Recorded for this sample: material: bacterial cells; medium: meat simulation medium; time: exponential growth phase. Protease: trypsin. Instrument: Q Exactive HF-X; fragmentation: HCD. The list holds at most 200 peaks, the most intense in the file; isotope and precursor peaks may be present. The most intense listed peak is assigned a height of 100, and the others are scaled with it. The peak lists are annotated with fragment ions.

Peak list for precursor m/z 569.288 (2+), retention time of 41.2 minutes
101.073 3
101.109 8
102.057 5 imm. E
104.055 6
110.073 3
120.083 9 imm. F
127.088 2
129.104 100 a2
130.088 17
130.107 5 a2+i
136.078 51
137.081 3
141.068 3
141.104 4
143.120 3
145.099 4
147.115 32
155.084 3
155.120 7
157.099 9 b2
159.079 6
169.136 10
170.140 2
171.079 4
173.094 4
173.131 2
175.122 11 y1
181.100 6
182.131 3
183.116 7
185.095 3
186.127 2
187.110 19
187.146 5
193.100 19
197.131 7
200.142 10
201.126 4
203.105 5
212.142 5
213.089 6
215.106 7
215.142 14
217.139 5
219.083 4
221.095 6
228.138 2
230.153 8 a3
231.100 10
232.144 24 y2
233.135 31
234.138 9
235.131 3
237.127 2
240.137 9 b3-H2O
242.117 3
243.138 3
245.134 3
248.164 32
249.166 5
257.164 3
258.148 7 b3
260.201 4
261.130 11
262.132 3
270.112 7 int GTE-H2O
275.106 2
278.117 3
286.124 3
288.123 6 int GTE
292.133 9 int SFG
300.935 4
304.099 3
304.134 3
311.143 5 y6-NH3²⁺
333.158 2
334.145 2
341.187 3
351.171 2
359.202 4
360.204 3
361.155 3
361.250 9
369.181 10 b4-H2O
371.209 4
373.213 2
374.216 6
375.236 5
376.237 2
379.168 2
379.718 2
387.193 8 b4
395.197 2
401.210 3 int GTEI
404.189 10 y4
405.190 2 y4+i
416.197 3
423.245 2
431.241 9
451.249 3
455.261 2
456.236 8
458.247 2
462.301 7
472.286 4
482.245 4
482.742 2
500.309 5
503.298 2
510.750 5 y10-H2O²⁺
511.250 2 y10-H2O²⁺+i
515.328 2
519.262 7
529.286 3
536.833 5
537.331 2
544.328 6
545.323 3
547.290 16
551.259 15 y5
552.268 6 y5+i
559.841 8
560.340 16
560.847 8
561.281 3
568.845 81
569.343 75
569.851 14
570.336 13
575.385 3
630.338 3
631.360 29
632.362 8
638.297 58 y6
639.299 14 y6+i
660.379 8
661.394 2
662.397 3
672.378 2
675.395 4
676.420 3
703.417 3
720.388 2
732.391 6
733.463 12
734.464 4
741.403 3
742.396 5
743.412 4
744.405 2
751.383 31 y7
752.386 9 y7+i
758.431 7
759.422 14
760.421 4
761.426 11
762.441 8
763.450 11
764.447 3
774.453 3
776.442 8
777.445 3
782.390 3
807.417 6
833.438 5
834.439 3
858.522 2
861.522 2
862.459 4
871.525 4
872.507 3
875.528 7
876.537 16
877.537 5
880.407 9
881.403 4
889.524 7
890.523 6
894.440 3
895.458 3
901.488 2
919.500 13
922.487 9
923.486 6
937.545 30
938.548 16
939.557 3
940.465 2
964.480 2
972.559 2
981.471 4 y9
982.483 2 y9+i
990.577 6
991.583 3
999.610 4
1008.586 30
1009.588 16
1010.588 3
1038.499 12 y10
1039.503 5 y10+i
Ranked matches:
  VGTEISFGDGR: confident, 99%
Molecular formula: C48H76N14O18; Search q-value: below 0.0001; From protein: S-adenosylmethionine:tRNA ribosyltransferase-isomerase (queA, A0AAW8RC43); Residues: 105-115; Measured neutral mass: 1136.561 Da; Residues whose order the peaks leave open: G8-D9
Probable second peptide in the scan: KAGFGTLTLTK/2 at m/z 568.85, with 147.115: y1, 200.142: b2, 248.164: y2, 257.164: b3, 361.250: y3, 462.301: y4, 575.385: y5, 675.395: b7, 776.442: b8, 889.524: b9, 937.545: y9, 990.577: b10, 1008.586: y10